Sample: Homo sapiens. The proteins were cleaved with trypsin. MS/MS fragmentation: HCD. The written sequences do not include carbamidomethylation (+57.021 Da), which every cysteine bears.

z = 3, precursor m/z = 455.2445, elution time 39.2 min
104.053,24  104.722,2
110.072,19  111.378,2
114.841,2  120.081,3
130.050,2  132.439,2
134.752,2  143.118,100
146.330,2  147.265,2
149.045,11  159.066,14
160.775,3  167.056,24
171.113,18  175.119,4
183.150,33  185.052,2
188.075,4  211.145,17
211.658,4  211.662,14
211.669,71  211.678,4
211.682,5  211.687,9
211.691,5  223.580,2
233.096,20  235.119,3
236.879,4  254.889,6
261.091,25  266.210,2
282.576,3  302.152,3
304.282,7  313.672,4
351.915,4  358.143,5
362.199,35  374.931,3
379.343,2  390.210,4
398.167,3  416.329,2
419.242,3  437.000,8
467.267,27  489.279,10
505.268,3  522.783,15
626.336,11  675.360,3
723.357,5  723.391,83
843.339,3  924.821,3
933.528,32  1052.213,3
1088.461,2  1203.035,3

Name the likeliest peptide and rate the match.
GIMEPLPHVNTR 99%

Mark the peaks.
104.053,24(immonium M)  104.722,2(?)
110.072,19(immonium H)  111.378,2(?)
114.841,2(?)  120.081,3(?)
130.050,2(?)  132.439,2(?)
134.752,2(?)  143.118,100(a2)
146.330,2(?)  147.265,2(?)
149.045,11(?)  159.066,14(?)
160.775,3(?)  167.056,24(?)
171.113,18(b2)  175.119,4(y1)
183.150,33(internal PL-CO)  185.052,2(?)
188.075,4(?)  211.145,17(internal PL)
211.658,4(?)  211.662,14(?)
211.669,71(?)  211.678,4(?)
211.682,5(?)  211.687,9(?)
211.691,5(?)  223.580,2(?)
233.096,20(internal ME-CO)  235.119,3(internal PH)
236.879,4(?)  254.889,6(?)
261.091,25(internal ME)  266.210,2(?)
282.576,3(?)  302.152,3(b3)
304.282,7(?)  313.672,4(y5++)
351.915,4(?)  358.143,5(internal MEP)
362.199,35(y6++)  374.931,3(?)
379.343,2(?)  390.210,4(y3)
398.167,3(?)  416.329,2(?)
419.242,3(?)  437.000,8(?)
467.267,27(y8++)  489.279,10(y4)
505.268,3(?)  522.783,15(y9-H2O++)
626.336,11(y5)  675.360,3(?)
723.357,5(?)  723.391,83(y6)
843.339,3(?)  924.821,3(?)
933.528,32(y8)  1052.213,3(?)
1088.461,2(?)  1203.035,3(?)

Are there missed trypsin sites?
The peptide contains none.

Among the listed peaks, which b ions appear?
b2 and b3.

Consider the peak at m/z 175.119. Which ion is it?
The ion observed at m/z 175.119 is y1. It represents the last residue (R), charge 1+.

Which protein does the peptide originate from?
Transcription factor HIVEP2 (HIVEP2, P31629), residues 454 to 465.